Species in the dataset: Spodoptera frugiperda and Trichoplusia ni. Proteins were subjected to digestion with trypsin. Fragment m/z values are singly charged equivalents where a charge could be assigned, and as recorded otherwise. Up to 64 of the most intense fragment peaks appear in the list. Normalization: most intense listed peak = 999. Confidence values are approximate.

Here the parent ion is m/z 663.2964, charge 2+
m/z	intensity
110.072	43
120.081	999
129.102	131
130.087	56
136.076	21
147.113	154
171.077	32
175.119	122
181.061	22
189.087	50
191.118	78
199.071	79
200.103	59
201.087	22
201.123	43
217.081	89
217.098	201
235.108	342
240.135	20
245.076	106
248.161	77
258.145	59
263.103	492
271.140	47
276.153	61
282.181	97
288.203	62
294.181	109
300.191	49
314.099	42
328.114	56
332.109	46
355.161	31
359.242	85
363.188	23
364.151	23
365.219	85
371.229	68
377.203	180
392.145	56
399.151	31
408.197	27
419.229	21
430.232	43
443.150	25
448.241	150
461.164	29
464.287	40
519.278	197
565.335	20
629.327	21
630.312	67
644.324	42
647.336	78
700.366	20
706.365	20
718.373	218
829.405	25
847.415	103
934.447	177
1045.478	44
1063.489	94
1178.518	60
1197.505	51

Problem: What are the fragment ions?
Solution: 147.113 y1, 276.153 y2, 377.203 y3, 448.241 y4, 519.278 y5, 647.336 y6, 718.373 y7, 847.415 y8, 934.447 y9, 1063.489 y10, 1178.518 y11, 263.103 b2, 392.145 b3, 129.102 y1-H2O, 130.087 y1-NH3, 258.145 y2-H2O, 430.232 y4-H2O, 629.327 y6-H2O, 630.312 y6-NH3, 700.366 y7-H2O, 829.405 y8-H2O, 1045.478 y10-H2O, 461.164 b4-H2O, 235.108 a2, 364.151 a3, 189.087 int ES-CO, 199.071 int ES-H2O, 200.103 int AQ, 201.087 int EA, 217.081 int ES, 245.076 int DE, 271.140 int AQA, 314.099 int DES-H2O, 332.109 int DES, 120.081 immonium F

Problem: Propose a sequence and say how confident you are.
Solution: FDESEAQAATEK, 0.99

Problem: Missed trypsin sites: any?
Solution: Count: 0.

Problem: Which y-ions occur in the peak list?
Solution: y1, y2, y3, y4, y5, y6, y7, y8, y9, y10 and y11.

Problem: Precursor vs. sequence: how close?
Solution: m/z calculated: 663.2964. Resulting error: 0.0 ppm.